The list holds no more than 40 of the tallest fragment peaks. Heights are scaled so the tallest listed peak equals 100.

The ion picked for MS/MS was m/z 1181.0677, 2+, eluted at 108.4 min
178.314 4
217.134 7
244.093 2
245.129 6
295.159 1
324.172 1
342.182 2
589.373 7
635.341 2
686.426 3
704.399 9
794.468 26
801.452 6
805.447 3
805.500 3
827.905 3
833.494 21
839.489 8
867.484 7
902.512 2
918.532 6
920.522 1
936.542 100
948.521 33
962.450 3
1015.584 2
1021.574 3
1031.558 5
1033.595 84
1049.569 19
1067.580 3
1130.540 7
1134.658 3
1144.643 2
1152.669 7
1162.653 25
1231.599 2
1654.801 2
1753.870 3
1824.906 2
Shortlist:
#1 VQAQHPDWPAPQVEAVAQDQF (highly likely)
Mods: none
Calculated monoisotopic mass: 2360.1186 Da
Error: +1.0 ppm
Cleavages seen: 5 of 20
Measured neutral mass: 2360.121 Da
Residues the ladder does not order: V1-W8, P9-A10, P11-A15, Q18-F21
What each peak is: 1130.540 is b10, 962.450 is b8, 1753.870 is b16, 827.905 is b15++, 1231.599 is y11, 1824.906 is b17, 1654.801 is b15

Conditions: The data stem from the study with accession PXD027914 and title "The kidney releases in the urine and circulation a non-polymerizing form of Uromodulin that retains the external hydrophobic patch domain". Taxonomy: Homo sapiens. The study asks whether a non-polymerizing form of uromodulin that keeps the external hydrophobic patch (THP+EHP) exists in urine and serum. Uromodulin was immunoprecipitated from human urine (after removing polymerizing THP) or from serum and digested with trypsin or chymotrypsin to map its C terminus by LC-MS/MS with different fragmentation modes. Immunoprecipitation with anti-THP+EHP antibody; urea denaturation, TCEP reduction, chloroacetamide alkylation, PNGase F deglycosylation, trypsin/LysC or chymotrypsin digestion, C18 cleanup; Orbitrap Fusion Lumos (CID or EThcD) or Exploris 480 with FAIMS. Experimental condition: method: Orbitrap Fusion Lumos, chymotrypsin digest, EThcD. Proteins were digested with chymotrypsin. Fragmentation method: HCD.